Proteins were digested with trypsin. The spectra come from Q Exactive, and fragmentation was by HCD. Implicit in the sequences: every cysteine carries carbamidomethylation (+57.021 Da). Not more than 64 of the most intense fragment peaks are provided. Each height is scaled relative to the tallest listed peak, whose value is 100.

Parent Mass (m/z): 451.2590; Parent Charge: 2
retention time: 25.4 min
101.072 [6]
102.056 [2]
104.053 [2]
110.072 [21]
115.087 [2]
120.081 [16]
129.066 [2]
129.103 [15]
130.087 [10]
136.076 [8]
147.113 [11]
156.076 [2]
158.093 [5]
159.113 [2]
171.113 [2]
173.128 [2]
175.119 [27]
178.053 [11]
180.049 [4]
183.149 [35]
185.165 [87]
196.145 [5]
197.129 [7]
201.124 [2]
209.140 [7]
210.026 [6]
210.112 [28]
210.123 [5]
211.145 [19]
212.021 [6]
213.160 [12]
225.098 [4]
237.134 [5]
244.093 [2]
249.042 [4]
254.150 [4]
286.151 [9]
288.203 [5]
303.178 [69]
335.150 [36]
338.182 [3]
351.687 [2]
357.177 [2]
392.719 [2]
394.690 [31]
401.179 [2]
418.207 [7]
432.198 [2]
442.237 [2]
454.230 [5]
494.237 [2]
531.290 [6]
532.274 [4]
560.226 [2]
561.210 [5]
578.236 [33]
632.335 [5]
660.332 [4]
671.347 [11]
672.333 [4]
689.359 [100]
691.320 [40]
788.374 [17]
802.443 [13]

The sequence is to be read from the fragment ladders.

Precursor record: m/z 451.2590 | charge 2+ | neutral mass 900.503 Da.

y ions: C-terminus first, starting mass water plus a proton (19.018):
y1 175.119: +156.101 = R
y2 303.178: +128.059 = Q
y3 418.207: +115.029 = D
y4 531.290: +113.083 = L/I
y5 632.335: +101.045 = T
y6 689.359: +57.024 = G
y7 802.443: +113.084 = L/I
Beyond the last y ion, up to the whole peptide (MH+): 99.07 = V

The assignment is VIGTLDQR, and calculation gives its mass as 900.503 Da. The mass differences alone cannot distinguish L from I.

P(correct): 99%
Explained peaks: 101.072 [immonium Q] | 158.093 [y(1)-NH3] | 171.113 [int. IG] | 175.119 [y(1)] | 185.165 [a(2)] | 213.160 [b(2)] | 244.093 [int. DQ] | 286.151 [y(2)-NH3] | 303.178 [y(2)] | 357.177 [int. LDQ] | 392.719 [y(7)-H2O 2+] | 401.179 [y(3)-NH3] | 418.207 [y(3)] | 531.290 [y(4)] | 632.335 [y(5)] | 671.347 [y(6)-H2O] | 672.333 [y(6)-NH3] | 689.359 [y(6)] | 802.443 [y(7)]